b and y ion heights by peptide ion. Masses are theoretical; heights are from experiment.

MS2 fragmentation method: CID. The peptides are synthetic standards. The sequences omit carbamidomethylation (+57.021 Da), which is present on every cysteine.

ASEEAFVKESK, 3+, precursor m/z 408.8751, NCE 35
159.08	8	b2
234.14	6	y2
369.21	1	y6(2+)
469.25	14	y8(2+)
488.20	1	b5
496.24	2	b9(2+)
533.77	100	y9(2+)
577.29	49	y10(2+)

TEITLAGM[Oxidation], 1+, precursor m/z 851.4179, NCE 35
294.11	11	y3
344.18	10	b3
407.20	32	y4
445.23	12	b4
508.24	47	y5
558.31	37	b5
621.33	33	y6
629.35	100	b6
686.37	34	b7

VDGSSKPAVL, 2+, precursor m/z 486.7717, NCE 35
215.10	37	b2
231.17	8	y2
272.12	6	b3
359.16	11	b4
371.69	2	b8(2+)
379.72	1	y8(2+)
399.26	25	y4
421.22	87	b9(2+)
437.24	9	y9(2+)
446.19	7	b5
527.36	13	y5
574.28	17	b6
614.39	37	y6
671.34	2	b7
701.42	9	y7
742.37	16	b8
758.44	88	y8
841.44	100	b9
873.47	11	y9

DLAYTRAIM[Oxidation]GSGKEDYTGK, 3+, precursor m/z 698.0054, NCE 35
229.12	9	b2
300.16	7	b3
305.18	2	y3
468.25	17	y4
492.74	2	y9(2+)
521.25	3	y10(2+)
583.27	5	y5
594.76	7	y11(2+)
598.29	9	b11(2+)
626.80	2	b12(2+)
651.31	3	y12(2+)
686.82	7	y13(2+)
712.31	7	y6
720.37	3	b6
755.37	7	b14(2+)
764.87	3	y14(2+)
791.40	7	b7
812.89	34	b15(2+)
815.40	28	y15(2+)
840.41	3	y7
894.42	2	b16(2+)
897.43	64	y8
904.49	12	b8
932.45	100	y17(2+)
973.45	7	b18(2+)
984.46	3	y9
1041.48	7	y10
1051.52	5	b9
1188.52	3	y11
1195.58	3	b11